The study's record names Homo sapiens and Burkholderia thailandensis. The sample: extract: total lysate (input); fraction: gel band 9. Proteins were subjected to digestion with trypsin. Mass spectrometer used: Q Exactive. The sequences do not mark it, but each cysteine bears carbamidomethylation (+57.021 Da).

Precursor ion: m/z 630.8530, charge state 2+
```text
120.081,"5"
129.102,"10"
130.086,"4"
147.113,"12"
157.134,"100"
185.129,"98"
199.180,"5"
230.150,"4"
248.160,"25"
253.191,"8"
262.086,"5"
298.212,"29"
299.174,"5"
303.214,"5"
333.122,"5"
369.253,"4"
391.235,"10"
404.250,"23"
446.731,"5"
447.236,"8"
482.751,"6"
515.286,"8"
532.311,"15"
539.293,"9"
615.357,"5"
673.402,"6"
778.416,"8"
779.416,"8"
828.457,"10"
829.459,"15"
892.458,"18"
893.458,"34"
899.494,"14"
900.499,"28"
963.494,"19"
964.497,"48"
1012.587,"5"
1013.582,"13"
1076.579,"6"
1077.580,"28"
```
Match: AIIANM(+15.99)VQGVTK
How sure: 99%
Elemental formula: C54H97N15O17S; Theoretical neutral mass: 1259.6908 Da; Precursor mass error: +0.5 ppm; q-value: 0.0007; Measured neutral mass: 1259.691 Da; Stretches of unproven order: A1-I2, M6-V7, G9-V10
Annotation:
```text
120.081,"5" n/a
129.102,"10" y1-H2O
130.086,"4" y1-NH3
147.113,"12" y1
157.134,"100" a2
185.129,"98" b2
199.180,"5" n/a
230.150,"4" y2-H2O
248.160,"25" y2
253.191,"8" n/a
262.086,"5" int NM(+15.99)
298.212,"29" b3
299.174,"5" int IAN
303.214,"5" n/a
333.122,"5" int ANM(+15.99)
369.253,"4" b4
391.235,"10" n/a
404.250,"23" y4
446.731,"5" y8++
447.236,"8" n/a
482.751,"6" n/a
515.286,"8" y5-NH3
532.311,"15" y5
539.293,"9" n/a
615.357,"5" n/a
673.402,"6" n/a
778.416,"8" y7
779.416,"8" n/a
828.457,"10" y8-CH4SO
829.459,"15" n/a
892.458,"18" y8
893.458,"34" n/a
899.494,"14" y9-CH4SO
900.499,"28" n/a
963.494,"19" y9
964.497,"48" n/a
1012.587,"5" y10-CH4SO
1013.582,"13" n/a
1076.579,"6" y10
1077.580,"28" n/a
```